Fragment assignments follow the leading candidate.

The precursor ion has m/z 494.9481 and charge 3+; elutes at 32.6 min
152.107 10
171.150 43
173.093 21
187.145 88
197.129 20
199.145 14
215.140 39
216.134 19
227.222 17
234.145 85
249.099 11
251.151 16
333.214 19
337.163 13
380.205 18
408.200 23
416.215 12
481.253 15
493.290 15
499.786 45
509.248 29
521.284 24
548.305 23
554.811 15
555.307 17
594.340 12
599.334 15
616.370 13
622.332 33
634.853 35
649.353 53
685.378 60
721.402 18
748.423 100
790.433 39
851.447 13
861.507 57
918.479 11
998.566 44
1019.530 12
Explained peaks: 234.145 -> y2 +SK; 333.214 -> y3 +V; 548.305 -> y6 +GSA; 649.353 -> y7 +T; 748.423 -> y8 +V; 861.507 -> y9 +I; 998.566 -> y10 +H; 499.786 -> y10++; 599.334 -> y12++ +AQ; 634.853 -> y13++ +A; 685.378 -> y14++ +T; 215.140 -> b2 +IT; 622.332 -> b6; 216.134 -> y2-H2O; 554.811 -> y11-H2O++; 555.307 -> y11-NH3++; 197.129 -> b2-H2O; 187.145 -> a2; 594.340 -> a6; 173.093 -> int. TA; 251.151 -> int. HI; 337.163 -> int. AQH; 408.200 -> int. AAQH
Hits:
1. ITAAQHIVTGSAVSK [99%]
Mods: none; Mass error: +1.5 ppm; Matched intensity: 73%; Bond coverage: 10 of 14; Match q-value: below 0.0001; Protein: Phosphatidylinositol binding clathrin assembly protein a isoform X1 (picalma, A0AC58GJ72); Position in protein: 10-24; Taxon: Danio rerio; Observed mass: 1481.822 Da; Residues the ladder does not order: A4-Q5, G10-A12, S14-K15

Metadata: The sample was taken from Danio rerio. Digest: trypsin. Ions fragmented via HCD.